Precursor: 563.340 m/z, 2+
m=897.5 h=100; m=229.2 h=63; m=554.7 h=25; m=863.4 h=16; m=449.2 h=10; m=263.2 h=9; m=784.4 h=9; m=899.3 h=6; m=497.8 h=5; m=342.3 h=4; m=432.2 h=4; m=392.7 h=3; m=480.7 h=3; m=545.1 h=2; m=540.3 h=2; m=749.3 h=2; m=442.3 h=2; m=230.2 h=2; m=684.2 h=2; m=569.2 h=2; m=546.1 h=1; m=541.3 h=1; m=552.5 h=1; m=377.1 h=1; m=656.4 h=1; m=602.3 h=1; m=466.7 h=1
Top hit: [TMT6plex]-EPISGALPL (prob. 99%)
Chemical formula: C49[13C]4H89N10[15N]O15; Explained intensity: 73%; Backbone bonds with an ion: 3 of 8; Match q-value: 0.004; Source protein: VWFA domain-containing protein (PAPYR_6482, A0ABQ8UMG1); Location: 541-549; Species: Paratrimastix pyriformis; Stretches of unproven order: E1-S4, G5-A6, P8-L9
Labelled peaks: y2 (229.2), y3 (342.3), b4 (656.4), b6 (784.4), b7 (897.5), p-H2O^2+ (554.7)

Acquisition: Species sampled: Paratrimastix pyriformis. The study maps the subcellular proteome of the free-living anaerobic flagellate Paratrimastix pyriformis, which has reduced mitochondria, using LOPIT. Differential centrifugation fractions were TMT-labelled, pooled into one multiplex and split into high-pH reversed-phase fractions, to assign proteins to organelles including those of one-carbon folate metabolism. Recorded for this sample: material: cells; tmt channels: differential centrifugation subcellular fractions (LOPIT). The protease used was trypsin. These are CID spectra acquired on Orbitrap Fusion. Low-resolution MS/MS; allow 0.5 m/z on fragment masses.